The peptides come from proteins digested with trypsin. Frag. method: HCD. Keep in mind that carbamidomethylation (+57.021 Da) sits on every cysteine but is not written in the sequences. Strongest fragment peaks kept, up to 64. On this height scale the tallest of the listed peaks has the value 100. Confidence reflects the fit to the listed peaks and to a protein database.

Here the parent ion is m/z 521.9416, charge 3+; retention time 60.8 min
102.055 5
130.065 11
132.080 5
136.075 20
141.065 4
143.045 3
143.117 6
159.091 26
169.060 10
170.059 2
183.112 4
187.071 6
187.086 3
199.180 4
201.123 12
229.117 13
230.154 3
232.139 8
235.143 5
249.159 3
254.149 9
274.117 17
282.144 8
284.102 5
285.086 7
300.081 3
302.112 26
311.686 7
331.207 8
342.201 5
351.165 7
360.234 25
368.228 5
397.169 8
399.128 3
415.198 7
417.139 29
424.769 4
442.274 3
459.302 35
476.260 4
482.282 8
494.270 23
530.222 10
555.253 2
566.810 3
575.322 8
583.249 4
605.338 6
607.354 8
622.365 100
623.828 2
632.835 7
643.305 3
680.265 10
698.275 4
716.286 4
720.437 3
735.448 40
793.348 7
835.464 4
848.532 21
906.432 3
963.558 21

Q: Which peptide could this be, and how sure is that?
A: EGLDWDLIYVGRK, 99%

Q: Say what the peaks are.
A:
mz,ion
102.055,a1
136.075,immonium Y
159.091,immonium W
169.060,b2-H2O
187.071,b2
201.123,int. LD-CO
229.117,int. LD
230.154,y4++
274.117,int. DW-CO
282.144,b3-H2O
302.112,int. DW
311.686,y5++
342.201,int. DLI
360.234,y3
368.228,y6++
397.169,b4-H2O
415.198,int. LDW
417.139,int. DWD
424.769,y7++
442.274,y4-NH3
459.302,y4
476.260,int. YVGR
482.282,y8++
530.222,int. LDWD
566.810,y9-NH3++
575.322,y9++
583.249,b5-H2O
605.338,y5-NH3
622.365,y5
623.828,y10-H2O++
632.835,y10++
698.275,b6-H2O
716.286,b6
735.448,y6
848.532,y7
963.558,y8

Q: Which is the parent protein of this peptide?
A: Procollagen galactosyltransferase 1 (COLGALT1, Q8NBJ5), residues 458 to 470.

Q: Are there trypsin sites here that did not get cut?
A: Cleavage was missed after R12, for a total of 1.

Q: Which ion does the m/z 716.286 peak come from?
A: It is b6 at m/z 716.286: the first 6 residues (EGLDWD), charge 1+.